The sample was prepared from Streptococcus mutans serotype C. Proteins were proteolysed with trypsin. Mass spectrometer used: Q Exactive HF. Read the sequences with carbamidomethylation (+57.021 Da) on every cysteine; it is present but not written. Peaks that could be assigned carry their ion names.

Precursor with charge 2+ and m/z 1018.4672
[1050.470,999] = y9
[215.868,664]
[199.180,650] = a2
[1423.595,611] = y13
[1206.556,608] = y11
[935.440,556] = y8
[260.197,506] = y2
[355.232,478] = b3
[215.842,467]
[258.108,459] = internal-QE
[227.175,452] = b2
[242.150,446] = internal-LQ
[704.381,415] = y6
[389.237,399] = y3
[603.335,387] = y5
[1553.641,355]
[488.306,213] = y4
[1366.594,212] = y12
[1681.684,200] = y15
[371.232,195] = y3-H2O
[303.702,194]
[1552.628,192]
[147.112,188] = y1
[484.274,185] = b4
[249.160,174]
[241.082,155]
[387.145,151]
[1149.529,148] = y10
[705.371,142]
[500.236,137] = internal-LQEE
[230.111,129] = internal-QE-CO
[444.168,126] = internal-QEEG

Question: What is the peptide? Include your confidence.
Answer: ILQEEGCGVDCATDVELK (very high)

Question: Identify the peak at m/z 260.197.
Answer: The annotation at m/z 260.197 is y2, which stands for the last 2 residues (LK), charge 1+.

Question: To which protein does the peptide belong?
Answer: Diaminopimelate decarboxylase (IGS65_000180, A0AAX1K2E6), residues 64 to 81.

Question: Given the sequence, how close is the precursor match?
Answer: The expected m/z is 1018.4692, making the error -1.9 ppm.

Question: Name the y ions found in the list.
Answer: y1, y2, y3, y4, y5, y6, y8, y9, y10, y11, y12, y13 and y15.